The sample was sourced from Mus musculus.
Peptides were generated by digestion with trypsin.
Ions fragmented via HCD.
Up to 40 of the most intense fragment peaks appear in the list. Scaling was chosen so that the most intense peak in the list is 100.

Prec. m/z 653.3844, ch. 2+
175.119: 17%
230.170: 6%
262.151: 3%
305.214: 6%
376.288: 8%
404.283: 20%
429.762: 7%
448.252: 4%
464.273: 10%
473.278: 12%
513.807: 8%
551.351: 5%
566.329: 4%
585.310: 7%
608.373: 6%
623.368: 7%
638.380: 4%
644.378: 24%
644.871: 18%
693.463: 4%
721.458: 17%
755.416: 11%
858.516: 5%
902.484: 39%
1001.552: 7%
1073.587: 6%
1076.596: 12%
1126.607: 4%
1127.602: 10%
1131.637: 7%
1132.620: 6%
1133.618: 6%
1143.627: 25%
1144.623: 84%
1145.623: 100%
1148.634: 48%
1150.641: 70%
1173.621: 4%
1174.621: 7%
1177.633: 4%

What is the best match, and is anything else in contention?
[TMTpro]-VFGLHSVSR [firm]

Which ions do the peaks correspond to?
y1 (175.119) | y2 (262.151) | y4 (448.252) | y5 (585.310) | y7 (755.416) | y8 (902.484) | b1 (404.283) | b2 (551.351) | b3 (608.373) | b4 (721.458) | b5 (858.516) | b5++ (429.762) | b6++ (473.278) | b8++ (566.329) | b6-H2O++ (464.273) | b7-H2O++ (513.807) | a1 (376.288) | a4 (693.463) | p-H2O++ (644.378) | p-NH3++ (644.871) | cleaved tag (305.214)

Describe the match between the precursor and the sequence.
The deviation from the calculated m/z of 653.3836 is +1.3 ppm.